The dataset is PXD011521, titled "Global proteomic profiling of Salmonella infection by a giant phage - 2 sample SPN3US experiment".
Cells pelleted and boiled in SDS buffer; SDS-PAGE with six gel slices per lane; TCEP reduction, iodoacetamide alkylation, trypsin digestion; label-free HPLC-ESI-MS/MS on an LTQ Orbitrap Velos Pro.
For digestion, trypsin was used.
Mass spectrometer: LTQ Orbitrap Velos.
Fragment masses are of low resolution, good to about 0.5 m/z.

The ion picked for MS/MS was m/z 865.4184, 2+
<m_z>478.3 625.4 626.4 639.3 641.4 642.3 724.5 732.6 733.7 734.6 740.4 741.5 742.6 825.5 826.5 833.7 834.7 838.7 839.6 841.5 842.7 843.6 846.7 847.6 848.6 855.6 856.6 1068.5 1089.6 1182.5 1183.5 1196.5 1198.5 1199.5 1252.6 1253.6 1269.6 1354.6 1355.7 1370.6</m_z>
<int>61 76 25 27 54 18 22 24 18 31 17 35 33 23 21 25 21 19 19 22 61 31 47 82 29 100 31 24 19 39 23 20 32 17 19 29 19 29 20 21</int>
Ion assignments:
478.3,y4
641.4,y5
1198.5,y10
841.5,y7
1370.6,y12
1269.6,y11
1089.6,b10
1252.6,b11
642.3,y5 13C
740.4,y6
1199.5,y10 13C
Best candidate: FVITANDQTVYSESR
Posterior probability: 99%
Mods: none
Chemical formula: C75H116N20O27
Monoisotopic mass: 1728.8319 Da
Matched intensity: 23%
Bond coverage: 7 of 14
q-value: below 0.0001
Precursor neutral mass: 1728.822 Da
Residues the ladder does not order: F1-I3, N6-Q8, S12-R15